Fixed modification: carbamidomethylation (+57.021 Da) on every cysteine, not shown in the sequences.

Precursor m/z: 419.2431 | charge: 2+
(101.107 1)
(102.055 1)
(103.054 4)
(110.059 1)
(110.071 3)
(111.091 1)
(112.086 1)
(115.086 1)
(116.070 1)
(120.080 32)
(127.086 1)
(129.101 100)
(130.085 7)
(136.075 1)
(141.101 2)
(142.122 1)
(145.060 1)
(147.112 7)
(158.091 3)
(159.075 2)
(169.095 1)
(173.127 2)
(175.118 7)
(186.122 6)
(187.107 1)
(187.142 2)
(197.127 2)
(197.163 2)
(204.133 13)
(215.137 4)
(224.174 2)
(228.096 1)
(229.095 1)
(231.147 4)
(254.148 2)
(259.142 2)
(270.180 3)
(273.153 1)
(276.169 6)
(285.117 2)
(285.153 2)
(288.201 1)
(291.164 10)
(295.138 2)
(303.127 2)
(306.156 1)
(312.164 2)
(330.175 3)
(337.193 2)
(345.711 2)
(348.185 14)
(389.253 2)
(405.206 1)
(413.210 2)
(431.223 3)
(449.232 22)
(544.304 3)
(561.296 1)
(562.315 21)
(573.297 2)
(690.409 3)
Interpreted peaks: y1 147.112, y2 204.133, y3 291.164, y4 348.185, y5 449.232, y6 562.315, y7 690.409, y7++ 345.711, b2 276.169, b3 389.253, y1-H2O 129.101, y1-NH3 130.085, y2-H2O 186.122, y2-NH3 187.107, y3-H2O 273.153, y4-H2O 330.175, y5-H2O 431.223, y6-H2O 544.304, y7-NH3++ 337.193, b2-NH3 259.142, GS internal 145.060, TG internal 159.075, IT-CO internal 187.142, IT-H2O internal 197.127, IT internal 215.137, TGSG internal 303.127, imm(K) 101.107, imm(F) 120.080
Possible sequences:
- FKITGSGK, 99%
Modified residues: none
Precursor error: -4.7 ppm
Backbone bonds with an ion: 7 of 7

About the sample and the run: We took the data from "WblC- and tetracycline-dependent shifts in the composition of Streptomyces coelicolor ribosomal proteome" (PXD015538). Derived from Streptomyces coelicolor A3(2). Sample details: strain: A3(2); material: 70S ribosome fraction; genotype: wblC deletion mutant; treatment: tetracycline; dose: 0.25 µg/ml; time: 2 h. Protease for the digest: trypsin. Instrument: Q Exactive; fragmentation: HCD.